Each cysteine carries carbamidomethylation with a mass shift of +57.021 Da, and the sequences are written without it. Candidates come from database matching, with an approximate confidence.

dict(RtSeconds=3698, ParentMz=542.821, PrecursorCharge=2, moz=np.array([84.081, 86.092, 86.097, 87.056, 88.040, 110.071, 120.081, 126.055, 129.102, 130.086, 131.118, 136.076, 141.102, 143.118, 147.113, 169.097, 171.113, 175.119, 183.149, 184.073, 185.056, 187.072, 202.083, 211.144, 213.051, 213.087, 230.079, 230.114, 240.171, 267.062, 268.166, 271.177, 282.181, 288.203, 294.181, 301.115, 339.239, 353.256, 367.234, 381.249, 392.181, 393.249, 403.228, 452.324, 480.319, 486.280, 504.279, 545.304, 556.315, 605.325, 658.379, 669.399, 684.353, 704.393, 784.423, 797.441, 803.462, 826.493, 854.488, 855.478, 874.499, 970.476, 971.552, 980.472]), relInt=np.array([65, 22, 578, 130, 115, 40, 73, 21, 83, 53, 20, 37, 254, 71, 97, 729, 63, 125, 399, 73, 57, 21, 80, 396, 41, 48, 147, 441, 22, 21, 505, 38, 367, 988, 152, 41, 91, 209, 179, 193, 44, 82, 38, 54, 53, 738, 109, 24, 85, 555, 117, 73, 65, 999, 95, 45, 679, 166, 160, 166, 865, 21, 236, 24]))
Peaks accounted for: 175.119 [y1], 288.203 [y2], 403.228 [y3], 504.279 [y4], 605.325 [y5], 704.393 [y6], 803.462 [y7], 874.499 [y8], 971.552 [y9], 486.280 [y9++], 211.144 [b2], 282.181 [b3], 381.249 [b4], 480.319 [b5], 797.441 [b8], 271.177 [y2-NH3], 183.149 [a2], 353.256 [a4], 452.324 [a5], 141.102 [PA-CO internal], 143.118 [AV-CO internal], 169.097 [PA internal], 171.113 [AV internal], 268.166 [PAV internal], 367.234 [PAVV internal], 86.097 [imm(L/I)], 88.040 [imm(D)]
Assignment: LPAVVTTDLR (0.99)
Modifications: none
Calculated monoisotopic mass: 1083.6288 Da
Explained intensity: 76%
Bond coverage: 9 of 9
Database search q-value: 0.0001
Measured neutral mass: 1083.627 Da

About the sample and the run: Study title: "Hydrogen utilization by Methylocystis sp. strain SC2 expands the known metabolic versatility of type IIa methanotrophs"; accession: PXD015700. The sample analysed here came from Methylocystis hydrogenophila. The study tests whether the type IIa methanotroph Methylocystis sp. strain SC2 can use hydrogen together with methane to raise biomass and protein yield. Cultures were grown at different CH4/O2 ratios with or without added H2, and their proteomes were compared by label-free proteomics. Cell pellets lysed by sonication in 2% sodium deoxycholate with TCEP at 95 °C, alkylated with iodoacetamide, digested with LysC and trypsin, SDC removed with TFA, C18 desalted; label-free LC-MS/MS on Q Exactive. Experimental condition: strain: SC2; material: cells. Digestion: trypsin. Measurements were performed with Q Exactive as the instrument.